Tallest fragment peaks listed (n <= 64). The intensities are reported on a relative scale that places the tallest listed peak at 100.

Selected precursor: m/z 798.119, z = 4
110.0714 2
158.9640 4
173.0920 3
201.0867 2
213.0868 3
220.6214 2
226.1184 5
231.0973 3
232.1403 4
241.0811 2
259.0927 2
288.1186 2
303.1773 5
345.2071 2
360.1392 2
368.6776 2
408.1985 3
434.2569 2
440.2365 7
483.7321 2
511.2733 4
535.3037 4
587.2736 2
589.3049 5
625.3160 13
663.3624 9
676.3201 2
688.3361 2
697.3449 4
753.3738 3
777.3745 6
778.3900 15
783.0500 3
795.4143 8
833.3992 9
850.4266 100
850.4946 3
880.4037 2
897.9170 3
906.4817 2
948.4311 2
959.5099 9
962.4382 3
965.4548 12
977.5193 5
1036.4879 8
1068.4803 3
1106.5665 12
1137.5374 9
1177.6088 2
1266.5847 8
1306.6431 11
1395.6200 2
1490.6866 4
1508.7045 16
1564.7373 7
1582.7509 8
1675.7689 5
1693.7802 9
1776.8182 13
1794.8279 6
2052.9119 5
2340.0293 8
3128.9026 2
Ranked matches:
- ETQDK(+304.21)AEAESDGQTEETADPQNAHAGR, confident
Elemental formula: C121[13C]7H202N38[15N]2O55
Monoisotopic mass: 3188.4415 Da
Bond coverage: 21 of 26
Residues the ladder does not order: E1-T2, Q3-K5, G12-Q13, G26-R27
Fragment matches: 110.0714 (imm. H), 173.0920 (internal TA), 201.0867 (internal AE), 213.0868 (b2-H2O), 220.6214 (y4++), 226.1184 (internal PQ), 231.0973 (b2), 232.1403 (y2), 241.0811 (internal EE-H2O), 259.0927 (internal EE), 288.1186 (internal AES), 303.1773 (y3), 360.1392 (internal TEE), 368.6776 (y7-NH3++), 440.2365 (y4), 511.2733 (y5), 589.3049 (b8++), 625.3160 (y6), 688.3361 (b10-H2O++), 697.3449 (b10++), 753.3738 (y7), 833.3992 (y8-NH3), 850.4266 (y8), 897.9170 (b14++), 906.4817 (b5), 948.4311 (y9-NH3), 959.5099 (b6-H2O), 962.4382 (b15++), 965.4548 (y9), 977.5193 (b6), 1036.4879 (y10), 1068.4803 (b17-H2O++), 1106.5665 (b7), 1137.5374 (y11), 1177.6088 (b8), 1266.5847 (y12), 1306.6431 (b9), 1395.6200 (y13), 1490.6866 (b11-H2O), 1508.7045 (b11), 1675.7689 (b13-H2O), 1693.7802 (b13), 1776.8182 (b14-H2O), 1794.8279 (b14), 2052.9119 (b16), 2340.0293 (b19)

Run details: Source organism: Rattus norvegicus. Sample conditions: material: hippocampus; time: young adult (8 weeks old at start); tmt mix: ethanol gavage and water gavage rats; fraction: 18. Digestion protease: trypsin. Measurements were performed with Q Exactive HF as the instrument.